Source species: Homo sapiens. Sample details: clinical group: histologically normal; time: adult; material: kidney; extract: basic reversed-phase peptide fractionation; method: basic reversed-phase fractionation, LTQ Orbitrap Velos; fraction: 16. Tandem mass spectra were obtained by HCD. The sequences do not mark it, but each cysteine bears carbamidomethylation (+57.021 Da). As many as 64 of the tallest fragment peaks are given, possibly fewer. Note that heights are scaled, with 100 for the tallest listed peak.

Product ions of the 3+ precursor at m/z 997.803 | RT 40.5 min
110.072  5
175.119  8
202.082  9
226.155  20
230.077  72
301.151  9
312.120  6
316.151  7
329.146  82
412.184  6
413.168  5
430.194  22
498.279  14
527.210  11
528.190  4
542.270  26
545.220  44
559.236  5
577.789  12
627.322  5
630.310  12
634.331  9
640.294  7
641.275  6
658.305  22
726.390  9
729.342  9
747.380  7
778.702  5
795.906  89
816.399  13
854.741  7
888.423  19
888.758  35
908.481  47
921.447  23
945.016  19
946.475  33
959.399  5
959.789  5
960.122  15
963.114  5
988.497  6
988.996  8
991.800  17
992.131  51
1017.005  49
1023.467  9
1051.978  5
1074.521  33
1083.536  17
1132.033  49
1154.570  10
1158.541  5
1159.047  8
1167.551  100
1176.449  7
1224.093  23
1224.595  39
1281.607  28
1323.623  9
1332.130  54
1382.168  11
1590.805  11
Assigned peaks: 175.119 = y1, 498.279 = y4, 627.322 = y5, 726.390 = y6, 946.475 = y8, 1083.536 = y9, 542.270 = y9(2+), 1154.570 = y10, 577.789 = y10(2+), 634.331 = y11(2+), 747.380 = y13(2+), 1590.805 = y14, 795.906 = y14(2+), 908.481 = y16(2+), 988.497 = y17(2+), 1017.005 = y18(2+), 1074.521 = y19(2+), 1132.033 = y20(2+), 1167.551 = y21(2+), 1224.093 = y22(2+), 1281.607 = y23(2+), 1332.130 = y24(2+), 888.423 = y24(3+), 921.447 = y25(3+), 959.789 = y26(3+), 230.077 = b2, 329.146 = b3, 430.194 = b4, 545.220 = b5, 658.305 = b6, 729.342 = b7, 959.399 = b9, 1176.449 = b11, 1023.467 = b19(2+), 1051.978 = b20(2+), 1158.541 = y21-H2O(2+), 1159.047 = y21-NH3(2+), 1323.623 = y24-NH3(2+), 312.120 = b3-NH3, 412.184 = b4-H2O, 413.168 = b4-NH3, 527.210 = b5-H2O, 528.190 = b5-NH3, 640.294 = b6-H2O, 641.275 = b6-NH3, 202.082 = a2, 301.151 = a3, 630.310 = a6, 991.800 = p-H2O(3+), 992.131 = p-NH3(3+), 226.155 = int(PK), 316.151 = int(DVT), 110.072 = Imm-H, 888.758 = y24(3+) isotope, 960.122 = y26(3+) isotope, 988.996 = y17(2+) isotope, 1224.595 = y22(2+) isotope
Call: NDVTDIADDGCPKPPEIAHGYVEHSVR - 99%
Source protein: Haptoglobin (HP, P00738)
Position in protein: 23-49
Organism: Homo sapiens
Precursor neutral mass: 2990.387 Da